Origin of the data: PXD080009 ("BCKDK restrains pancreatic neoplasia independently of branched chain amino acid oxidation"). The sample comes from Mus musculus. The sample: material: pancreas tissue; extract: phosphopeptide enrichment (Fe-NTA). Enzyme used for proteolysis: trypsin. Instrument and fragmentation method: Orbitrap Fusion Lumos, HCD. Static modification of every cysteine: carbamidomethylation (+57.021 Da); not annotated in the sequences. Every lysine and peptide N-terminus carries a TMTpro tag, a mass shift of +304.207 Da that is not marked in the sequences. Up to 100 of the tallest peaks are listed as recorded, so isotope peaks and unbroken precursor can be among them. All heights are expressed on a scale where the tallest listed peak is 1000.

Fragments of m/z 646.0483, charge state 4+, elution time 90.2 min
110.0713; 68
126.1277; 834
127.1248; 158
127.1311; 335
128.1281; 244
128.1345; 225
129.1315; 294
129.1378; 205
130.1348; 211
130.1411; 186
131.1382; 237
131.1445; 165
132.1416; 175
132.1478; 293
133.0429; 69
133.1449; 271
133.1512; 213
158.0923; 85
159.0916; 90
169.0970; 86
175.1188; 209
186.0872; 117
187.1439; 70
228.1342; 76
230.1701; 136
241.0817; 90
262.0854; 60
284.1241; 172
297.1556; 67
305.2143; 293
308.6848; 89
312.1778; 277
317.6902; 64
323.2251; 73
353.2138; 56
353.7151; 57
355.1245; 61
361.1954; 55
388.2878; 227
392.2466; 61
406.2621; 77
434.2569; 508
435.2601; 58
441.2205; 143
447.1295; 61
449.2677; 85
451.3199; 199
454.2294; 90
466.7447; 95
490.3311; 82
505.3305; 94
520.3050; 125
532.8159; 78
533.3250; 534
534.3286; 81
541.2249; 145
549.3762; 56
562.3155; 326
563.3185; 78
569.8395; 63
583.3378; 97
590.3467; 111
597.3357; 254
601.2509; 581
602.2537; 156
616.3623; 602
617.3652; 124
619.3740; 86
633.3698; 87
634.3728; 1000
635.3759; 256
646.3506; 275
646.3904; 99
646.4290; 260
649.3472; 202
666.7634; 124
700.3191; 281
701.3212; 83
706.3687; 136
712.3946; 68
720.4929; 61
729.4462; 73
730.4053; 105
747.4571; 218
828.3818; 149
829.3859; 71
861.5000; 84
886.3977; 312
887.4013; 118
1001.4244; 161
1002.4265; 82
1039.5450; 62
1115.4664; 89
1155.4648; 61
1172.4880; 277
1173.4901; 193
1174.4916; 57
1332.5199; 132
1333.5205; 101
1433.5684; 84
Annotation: 175.1188 = y1 +R | 312.1778 = y2 +H | 441.2205 = y3 +E | 601.2509 = y4 +C | 700.3191 = y5 +V | 886.3977 = y6 +W | 1001.4244 = y7 +D | 1115.4664 = y8 +N | 1172.4880 = y9 +G | 1332.5199 = y10 +C | 666.7634 = y10²⁺ | 1433.5684 = y11 +T | 434.2569 = b1 +E | 533.3250 = b2 +V | 634.3728 = b3 +T | 747.4571 = b4 +I | 861.5000 = b5 +N | 158.0923 = y1-NH3 | 1155.4648 = y9-NH3 | 616.3623 = b3-H2O | 729.4462 = b4-H2O | 406.2621 = a1 | 505.3305 = a2 | 186.0872 = internal NA | 228.1342 = internal IN | 262.0854 = internal TC | 447.1295 = internal CGND | 110.0713 = H immonium | 133.0429 = C(cam) immonium | 159.0916 = W immonium | 305.2143 = whole tag | 126.1277 = tag reporter | 127.1248 = tag reporter | 127.1311 = tag reporter | 128.1281 = tag reporter | 128.1345 = tag reporter | 129.1315 = tag reporter | 129.1378 = tag reporter | 130.1348 = tag reporter | 130.1411 = tag reporter | 131.1382 = tag reporter | 131.1445 = tag reporter | 132.1416 = tag reporter | 132.1478 = tag reporter | 133.1449 = tag reporter | 133.1512 = tag reporter | 435.2601 = b1 13C | 534.3286 = b2 13C | 602.2537 = y4 13C | 617.3652 = b3-H2O 13C | 635.3759 = b3 13C | 701.3212 = y5 13C | 887.4013 = y6 13C | 1002.4265 = y7 13C | 1173.4901 = y9 13C | 1174.4916 = y9 13C2 | 1333.5205 = y10 13C
Likeliest peptide: EVTINADTTCGNDWVCEHR - confident, 99%
Chemical formula: C100[13C]7H166N30[15N]2O38S2 | Theoretical neutral mass: 2580.1658 Da | Mass error: -0.7 ppm | Intensity explained: 71% | Cleavages seen: 16 of 18 | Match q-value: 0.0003 | Precursor neutral mass: 2580.164 Da | Order not shown by the fragments: A6-T8